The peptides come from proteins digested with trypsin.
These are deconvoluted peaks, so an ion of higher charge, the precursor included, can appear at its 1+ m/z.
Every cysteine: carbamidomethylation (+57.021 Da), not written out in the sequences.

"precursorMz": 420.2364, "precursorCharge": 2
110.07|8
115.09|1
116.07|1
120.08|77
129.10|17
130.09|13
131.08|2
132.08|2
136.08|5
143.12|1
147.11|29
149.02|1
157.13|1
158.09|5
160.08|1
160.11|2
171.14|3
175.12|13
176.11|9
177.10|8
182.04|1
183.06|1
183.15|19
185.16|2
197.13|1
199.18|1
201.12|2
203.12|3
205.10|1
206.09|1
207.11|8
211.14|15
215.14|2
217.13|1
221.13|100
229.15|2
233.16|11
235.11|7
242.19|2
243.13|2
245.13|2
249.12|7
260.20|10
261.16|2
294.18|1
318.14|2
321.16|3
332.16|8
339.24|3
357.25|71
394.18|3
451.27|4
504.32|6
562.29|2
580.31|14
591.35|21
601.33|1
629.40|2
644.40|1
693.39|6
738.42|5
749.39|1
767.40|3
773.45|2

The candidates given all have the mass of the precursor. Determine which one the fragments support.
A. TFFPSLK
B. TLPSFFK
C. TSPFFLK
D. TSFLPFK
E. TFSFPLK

TFSFPLK, choice E. Counting the matched b and y ions gives 5 for A, 4 for B, 3 for C, 4 for D and 7 for E.

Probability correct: 99%
Peak annotations: 147.11 [y1] | 260.20 [y2] | 357.25 [y3] | 504.32 [y4] | 591.35 [y5] | 738.42 [y6] | 249.12 [b2] | 129.10 [y1-H2O] | 130.09 [y1-NH3] | 242.19 [y2-H2O] | 339.24 [y3-H2O] | 318.14 [b3-H2O] | 221.13 [a2] | 183.15 [internal-PL-CO] | 207.11 [internal-FS-CO] | 211.14 [internal-PL] | 217.13 [internal-FP-CO] | 235.11 [internal-FS] | 245.13 [internal-FP] | 332.16 [internal-SFP] | 120.08 [imm F]